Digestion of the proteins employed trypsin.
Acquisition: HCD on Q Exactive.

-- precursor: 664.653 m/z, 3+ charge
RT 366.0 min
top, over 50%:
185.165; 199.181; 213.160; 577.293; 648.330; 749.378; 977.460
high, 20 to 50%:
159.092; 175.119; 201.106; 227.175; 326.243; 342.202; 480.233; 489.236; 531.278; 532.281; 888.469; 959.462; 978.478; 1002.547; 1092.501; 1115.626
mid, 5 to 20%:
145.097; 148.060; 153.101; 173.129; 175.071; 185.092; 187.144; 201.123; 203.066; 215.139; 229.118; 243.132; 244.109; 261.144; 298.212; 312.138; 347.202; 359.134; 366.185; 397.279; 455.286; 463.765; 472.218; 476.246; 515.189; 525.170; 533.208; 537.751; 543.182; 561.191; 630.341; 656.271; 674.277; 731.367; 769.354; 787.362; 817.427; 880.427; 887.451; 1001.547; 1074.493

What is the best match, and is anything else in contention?
SDN[Deamidated]GWIIIDPMTATETAR
Confidence: 95%

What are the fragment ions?
175.119 y1 | 347.202 y3 | 476.246 y4 | 577.293 y5 | 648.330 y6 | 749.378 y7 | 880.427 y8 | 977.460 y9 | 489.236 y9^2 | 1092.501 y10 | 203.066 b2 | 561.191 b5 | 674.277 b6 | 787.362 b7 | 731.367 y7-18 | 366.185 y7-18^2 | 959.462 y9-18 | 480.233 y9-18^2 | 1074.493 y10-18 | 537.751 y10-18^2 | 543.182 b5-18 | 656.271 b6-18 | 769.354 b7-18 | 175.071 a2 | 199.181 int II-28 | 201.123 int ID-28 | 227.175 int II | 229.118 int ID | 244.109 int GW | 342.202 int IID | 359.134 int N[Deamidated]GW | 455.286 int IIID | 472.218 int N[Deamidated]GWI | 159.092 immonium W

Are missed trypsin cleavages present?
None.

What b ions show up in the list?
b2, b5, b6 and b7.

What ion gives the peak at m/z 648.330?
mz=648.330; ion=y6; description=the last 6 residues (ATETAR), charge 1+

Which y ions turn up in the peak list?
y1, y3, y4, y5, y6, y7, y8, y9 and y10.